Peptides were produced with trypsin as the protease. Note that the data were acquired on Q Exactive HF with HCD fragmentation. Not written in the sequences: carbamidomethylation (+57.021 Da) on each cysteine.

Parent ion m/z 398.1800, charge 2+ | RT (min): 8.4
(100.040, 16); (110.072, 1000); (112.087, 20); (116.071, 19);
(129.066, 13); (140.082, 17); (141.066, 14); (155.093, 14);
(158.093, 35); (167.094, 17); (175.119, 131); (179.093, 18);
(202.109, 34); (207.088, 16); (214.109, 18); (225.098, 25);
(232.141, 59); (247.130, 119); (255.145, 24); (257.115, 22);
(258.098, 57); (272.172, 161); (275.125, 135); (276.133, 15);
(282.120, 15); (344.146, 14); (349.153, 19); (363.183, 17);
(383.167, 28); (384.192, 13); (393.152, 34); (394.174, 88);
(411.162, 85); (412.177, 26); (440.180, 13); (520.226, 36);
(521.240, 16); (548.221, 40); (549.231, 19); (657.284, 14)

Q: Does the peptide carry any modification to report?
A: No reportable modification.

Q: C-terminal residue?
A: R (arginine).

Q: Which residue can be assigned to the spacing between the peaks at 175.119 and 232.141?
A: The interval measures 57.022 and matches glycine (G), residue mass 57.021.

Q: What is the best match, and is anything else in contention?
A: HSHSDGR
Confidence in the match: very likely, 85%
Lower-ranked matches: nothing close

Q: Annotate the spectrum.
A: imm H (110.072); imm R-NH3 (112.087); y1-NH3 (158.093); y1 (175.119); b2-H2O (207.088); b2 (225.098); y2 (232.141); b3-H2O (344.146)

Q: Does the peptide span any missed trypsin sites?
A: Missed cleavages: none.